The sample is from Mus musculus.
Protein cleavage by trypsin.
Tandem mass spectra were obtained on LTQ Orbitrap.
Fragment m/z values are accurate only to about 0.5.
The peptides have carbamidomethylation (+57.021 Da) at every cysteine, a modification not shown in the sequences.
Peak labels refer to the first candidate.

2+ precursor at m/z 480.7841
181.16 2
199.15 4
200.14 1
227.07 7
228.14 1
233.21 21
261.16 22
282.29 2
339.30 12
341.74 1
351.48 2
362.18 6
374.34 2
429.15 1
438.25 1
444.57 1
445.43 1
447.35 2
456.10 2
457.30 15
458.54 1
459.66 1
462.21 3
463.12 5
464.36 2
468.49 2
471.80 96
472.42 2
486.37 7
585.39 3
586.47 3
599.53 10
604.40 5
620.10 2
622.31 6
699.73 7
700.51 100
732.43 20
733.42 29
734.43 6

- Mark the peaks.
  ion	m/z
y3	339.30
y4	486.37
y5	599.53
y6	700.51
b2	261.16
b3	362.18
b5	622.31
b4-H2O	457.30
b5-H2O	604.40
a2	233.21
a4	447.35
precursor-H2O++	471.80

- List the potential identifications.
  1. FITIFGTR[+6.0201] | 0.99

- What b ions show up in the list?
  b2, b3 and b5.

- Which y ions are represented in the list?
  y3, y4, y5 and y6.

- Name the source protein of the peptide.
  Annexin A5 (Anxa5, P48036), residues 192 to 199.

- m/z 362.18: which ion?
  The ion at m/z 362.18 is b3, corresponding to the first 3 residues (FIT), charge 1+.